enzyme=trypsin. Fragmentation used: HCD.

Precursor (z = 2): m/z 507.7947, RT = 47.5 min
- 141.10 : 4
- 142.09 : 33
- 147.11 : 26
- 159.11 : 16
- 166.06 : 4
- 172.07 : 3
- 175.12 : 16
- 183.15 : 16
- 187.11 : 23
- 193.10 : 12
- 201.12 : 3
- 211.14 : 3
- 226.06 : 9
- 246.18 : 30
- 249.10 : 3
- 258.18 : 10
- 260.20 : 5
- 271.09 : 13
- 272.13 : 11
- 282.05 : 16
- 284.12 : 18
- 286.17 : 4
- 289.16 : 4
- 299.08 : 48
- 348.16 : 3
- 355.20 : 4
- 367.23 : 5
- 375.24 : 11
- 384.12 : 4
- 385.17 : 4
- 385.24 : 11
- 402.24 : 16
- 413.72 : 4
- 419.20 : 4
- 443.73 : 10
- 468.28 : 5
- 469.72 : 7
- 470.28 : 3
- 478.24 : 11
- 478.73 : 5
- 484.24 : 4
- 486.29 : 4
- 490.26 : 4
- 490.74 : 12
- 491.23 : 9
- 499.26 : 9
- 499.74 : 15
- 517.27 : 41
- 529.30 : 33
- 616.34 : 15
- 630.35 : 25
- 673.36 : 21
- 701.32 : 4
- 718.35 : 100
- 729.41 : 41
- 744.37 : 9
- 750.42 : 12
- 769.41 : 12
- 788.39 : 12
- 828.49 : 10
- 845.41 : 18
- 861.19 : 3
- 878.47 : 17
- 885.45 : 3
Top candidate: K[+58.0055]VVTPADVK
Conf.: fair, 75%
Other possibilities: none
Neutral mass: 1013.575 Da
Peak labels:
  147.11 y1
  159.11 a1
  246.18 y2
  258.18 a2
  284.12 internal-PAD
  286.17 b2
  367.23 b3-18
  385.17 internal-TPAD
  385.24 b3
  468.28 b4-18
  486.29 b4
  529.30 y5
  630.35 y6
  729.41 y7
  769.41 b7
  828.49 y8